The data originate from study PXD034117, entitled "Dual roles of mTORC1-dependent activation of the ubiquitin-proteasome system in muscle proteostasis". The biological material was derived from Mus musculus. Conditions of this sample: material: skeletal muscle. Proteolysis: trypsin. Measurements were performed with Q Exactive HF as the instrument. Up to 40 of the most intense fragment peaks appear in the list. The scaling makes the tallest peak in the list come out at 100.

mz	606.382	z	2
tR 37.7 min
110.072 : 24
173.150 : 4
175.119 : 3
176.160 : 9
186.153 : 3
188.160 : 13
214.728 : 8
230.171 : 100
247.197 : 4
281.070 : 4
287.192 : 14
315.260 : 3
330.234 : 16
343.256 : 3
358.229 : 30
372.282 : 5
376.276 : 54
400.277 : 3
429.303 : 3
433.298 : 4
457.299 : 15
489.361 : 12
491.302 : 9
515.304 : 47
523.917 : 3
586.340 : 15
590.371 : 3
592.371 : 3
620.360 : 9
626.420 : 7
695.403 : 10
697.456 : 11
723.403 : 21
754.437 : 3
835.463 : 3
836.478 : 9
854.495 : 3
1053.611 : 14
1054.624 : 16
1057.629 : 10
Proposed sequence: [+229.1629]-GLDAHLK[+229.1629]
Chance of being right: 99%
Modified residues: a TMT 6/10/11-plex tag on the N-terminus and a TMT 6/10/11-plex tag on K7 | Molecular formula: C49[13C]8H96N12[15N]2O14 | Matched intensity: 63% | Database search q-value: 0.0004 | Source protein: Spectrin beta chain, erythrocytic (Sptb, P15508) | Position in protein: 680-686 | Protein's organism: Mus musculus | Observed mass: 1210.749 Da
Explained peaks:
110.072 → imm H
230.171 → tag ion
287.192 → b1
372.282 → a2
376.276 → y1
400.277 → b2
489.361 → y2
515.304 → b3
586.340 → b4
626.420 → y3
695.403 → a5
697.456 → y4
723.403 → b5
836.478 → b6